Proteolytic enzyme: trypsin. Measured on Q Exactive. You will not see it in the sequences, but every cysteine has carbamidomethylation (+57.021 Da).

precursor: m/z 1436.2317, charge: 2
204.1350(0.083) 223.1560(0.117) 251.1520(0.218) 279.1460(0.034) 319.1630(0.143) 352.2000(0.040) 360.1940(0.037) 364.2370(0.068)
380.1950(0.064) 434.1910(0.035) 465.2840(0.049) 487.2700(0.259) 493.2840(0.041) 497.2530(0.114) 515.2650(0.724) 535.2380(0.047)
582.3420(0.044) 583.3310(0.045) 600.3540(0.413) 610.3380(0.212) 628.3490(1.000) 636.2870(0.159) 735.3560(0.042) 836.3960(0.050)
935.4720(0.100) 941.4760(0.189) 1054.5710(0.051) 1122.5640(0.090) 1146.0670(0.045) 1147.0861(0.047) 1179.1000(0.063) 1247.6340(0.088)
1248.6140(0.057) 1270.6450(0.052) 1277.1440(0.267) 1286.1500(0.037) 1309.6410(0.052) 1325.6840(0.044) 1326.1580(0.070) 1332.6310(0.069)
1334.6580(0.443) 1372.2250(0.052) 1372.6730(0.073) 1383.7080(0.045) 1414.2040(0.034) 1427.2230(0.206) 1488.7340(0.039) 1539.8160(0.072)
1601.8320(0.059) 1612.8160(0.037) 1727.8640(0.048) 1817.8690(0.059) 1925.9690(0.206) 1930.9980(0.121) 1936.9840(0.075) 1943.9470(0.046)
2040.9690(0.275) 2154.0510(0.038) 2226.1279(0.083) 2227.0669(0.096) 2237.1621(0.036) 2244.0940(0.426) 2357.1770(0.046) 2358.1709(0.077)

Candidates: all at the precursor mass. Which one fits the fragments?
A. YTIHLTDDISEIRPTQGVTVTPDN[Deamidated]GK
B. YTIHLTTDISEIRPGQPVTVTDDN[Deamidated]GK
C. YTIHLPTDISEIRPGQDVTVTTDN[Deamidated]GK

Pick C, YTIHLPTDISEIRPGQDVTVTTDN[Deamidated]GK. Ion types: b and y; matched: 12 for A, 12 for B and 28 for C.

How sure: 99%
Matched peaks: [(204.14, "y2"), (319.16, "y3"), (434.19, "y4"), (535.24, "y5"), (636.29, "y6"), (735.36, "y7"), (836.40, "y8"), (935.47, "y9"), (1332.63, "y13"), (1488.73, "y14"), (1601.83, "y15"), (1817.87, "y17"), (1931.00, "y18"), (2244.09, "y21"), (1122.56, "y21^2+"), (2357.18, "y22"), (1179.10, "y22^2+"), (1247.63, "y23^2+"), (515.27, "b4"), (628.35, "b5"), (941.48, "b8"), (1054.57, "b9"), (1270.65, "b11"), (1383.71, "b12"), (1539.82, "b13"), (1936.98, "b17"), (1277.14, "b23^2+"), (1334.66, "b24^2+"), (2226.13, "y21-18"), (2227.07, "y21-17"), (360.19, "b3-18"), (497.25, "b4-18"), (610.34, "b5-18"), (1326.16, "b24-17^2+"), (487.27, "a4"), (600.35, "a5"), (1427.22, "prec-18^2+"), (223.16, "internal IH-28"), (251.15, "internal IH"), (352.20, "internal TIH"), (364.24, "internal IHL"), (465.28, "internal TIHL"), (2358.17, "y22 iso1")]